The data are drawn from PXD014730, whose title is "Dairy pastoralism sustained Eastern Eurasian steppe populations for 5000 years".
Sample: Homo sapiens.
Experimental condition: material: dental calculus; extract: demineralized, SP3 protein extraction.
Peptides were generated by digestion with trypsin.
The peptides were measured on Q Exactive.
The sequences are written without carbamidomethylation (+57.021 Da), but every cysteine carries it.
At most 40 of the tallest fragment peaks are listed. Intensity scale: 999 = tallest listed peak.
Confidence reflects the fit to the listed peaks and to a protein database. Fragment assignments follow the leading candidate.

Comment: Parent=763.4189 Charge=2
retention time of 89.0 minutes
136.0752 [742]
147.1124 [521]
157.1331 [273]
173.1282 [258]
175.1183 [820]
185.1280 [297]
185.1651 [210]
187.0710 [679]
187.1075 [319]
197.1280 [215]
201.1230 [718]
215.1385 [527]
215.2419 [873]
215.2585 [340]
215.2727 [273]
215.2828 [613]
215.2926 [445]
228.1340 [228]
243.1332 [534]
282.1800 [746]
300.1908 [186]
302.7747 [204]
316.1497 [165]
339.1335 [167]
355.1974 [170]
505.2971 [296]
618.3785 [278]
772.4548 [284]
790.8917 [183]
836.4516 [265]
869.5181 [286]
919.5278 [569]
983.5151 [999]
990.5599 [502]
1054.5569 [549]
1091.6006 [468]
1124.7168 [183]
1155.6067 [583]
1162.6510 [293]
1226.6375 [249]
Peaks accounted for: y1 at 147.11; y5 at 505.30; y6 at 618.38; y8 at 836.45; y9 at 983.52; y10 at 1054.56; y11 at 1155.61; y12 at 1226.64; b2 at 187.11; b3 at 300.19; y8-CH4SO at 772.45; y9-CH4SO at 919.53; y10-CH4SO at 990.56; y11-CH4SO at 1091.60; b3-H2O at 282.18
Peptide matches:
1) VSIATAFAM(ox)LSLGTK 99%
Precursor error: +0.7 ppm; Source protein: Alpha-1-antitrypsin (SERPINA1, P01009); Taxon: Homo sapiens; Precursor neutral mass: 1524.823 Da